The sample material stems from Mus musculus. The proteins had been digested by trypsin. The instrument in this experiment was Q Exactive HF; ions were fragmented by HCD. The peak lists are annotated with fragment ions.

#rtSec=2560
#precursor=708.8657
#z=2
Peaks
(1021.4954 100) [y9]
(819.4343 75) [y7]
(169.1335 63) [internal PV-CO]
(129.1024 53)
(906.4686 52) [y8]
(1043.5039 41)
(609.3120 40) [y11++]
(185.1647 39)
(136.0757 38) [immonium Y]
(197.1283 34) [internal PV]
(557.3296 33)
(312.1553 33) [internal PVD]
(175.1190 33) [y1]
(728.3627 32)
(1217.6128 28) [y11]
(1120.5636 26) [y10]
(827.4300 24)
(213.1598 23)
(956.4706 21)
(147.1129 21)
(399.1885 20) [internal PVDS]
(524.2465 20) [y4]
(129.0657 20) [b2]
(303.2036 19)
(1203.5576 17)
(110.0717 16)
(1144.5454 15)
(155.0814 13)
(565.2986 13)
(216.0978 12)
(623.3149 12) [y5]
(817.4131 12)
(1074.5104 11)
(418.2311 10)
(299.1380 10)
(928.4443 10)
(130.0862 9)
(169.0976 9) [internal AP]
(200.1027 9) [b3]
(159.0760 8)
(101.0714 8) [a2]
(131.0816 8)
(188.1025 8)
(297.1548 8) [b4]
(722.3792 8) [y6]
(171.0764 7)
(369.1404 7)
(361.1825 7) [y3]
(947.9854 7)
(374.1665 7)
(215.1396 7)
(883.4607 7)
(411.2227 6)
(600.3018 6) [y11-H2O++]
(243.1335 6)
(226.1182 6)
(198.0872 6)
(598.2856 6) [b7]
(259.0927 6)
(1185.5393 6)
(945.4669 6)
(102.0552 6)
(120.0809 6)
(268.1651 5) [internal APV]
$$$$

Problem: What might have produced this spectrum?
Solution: GAAPVDSPVVYADR (prob. 90%)
Probable co-eluting peptide: ASNTSEVYFDGVK/2 at m/z 708.83, with y1 (147.1129); b2 (159.0760); y3 (303.2036); b4 (374.1665); y4 (418.2311); y5 (565.2986); y6 (728.3627); y7 (827.4300); y8 (956.4706); y9 (1043.5039); y10 (1144.5454)